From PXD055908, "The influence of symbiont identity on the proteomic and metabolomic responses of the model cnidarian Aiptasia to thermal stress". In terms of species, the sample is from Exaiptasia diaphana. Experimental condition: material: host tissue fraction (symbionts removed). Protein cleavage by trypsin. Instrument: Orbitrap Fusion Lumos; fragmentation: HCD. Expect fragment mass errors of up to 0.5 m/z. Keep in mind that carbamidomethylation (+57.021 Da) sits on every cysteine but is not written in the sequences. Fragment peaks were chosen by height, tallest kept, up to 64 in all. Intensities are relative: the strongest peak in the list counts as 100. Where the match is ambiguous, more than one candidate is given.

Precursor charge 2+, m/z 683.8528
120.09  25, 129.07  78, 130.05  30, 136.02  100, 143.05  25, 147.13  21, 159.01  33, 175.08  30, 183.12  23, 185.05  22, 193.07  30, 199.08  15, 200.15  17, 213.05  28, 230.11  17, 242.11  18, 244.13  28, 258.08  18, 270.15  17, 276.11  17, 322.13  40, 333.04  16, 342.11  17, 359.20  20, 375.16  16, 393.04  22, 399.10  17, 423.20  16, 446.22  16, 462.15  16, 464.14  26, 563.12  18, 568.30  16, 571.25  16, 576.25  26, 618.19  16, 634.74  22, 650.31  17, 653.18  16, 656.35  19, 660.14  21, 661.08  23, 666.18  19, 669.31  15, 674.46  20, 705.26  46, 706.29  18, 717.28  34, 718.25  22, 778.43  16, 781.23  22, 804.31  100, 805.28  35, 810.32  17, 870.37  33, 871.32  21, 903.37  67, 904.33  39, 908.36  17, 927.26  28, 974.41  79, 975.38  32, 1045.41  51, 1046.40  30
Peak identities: 136.02 is Y immonium, 159.01 is b2, 175.08 is y1, 322.13 is b3, 375.16 is b4-18, 393.04 is b4, 446.22 is b5-18, 462.15 is y4, 464.14 is b5, 563.12 is b6, 576.25 is y5, 705.26 is y6, 706.29 is y6 isotope, 804.31 is y7, 805.28 is y7 isotope, 903.37 is y8, 904.33 is y8 isotope, 974.41 is y9, 975.38 is y9 isotope, 1045.41 is y10, 1046.40 is y10 isotope
Peptide call: TGYAAVVENLSSR (confidence 0.99)
Mods: none
Elemental formula: C58H95N17O21
Cleavages seen: 9 of 12
Measured neutral mass: 1365.691 Da
Stretches of unproven order: T1-G2, L10-S12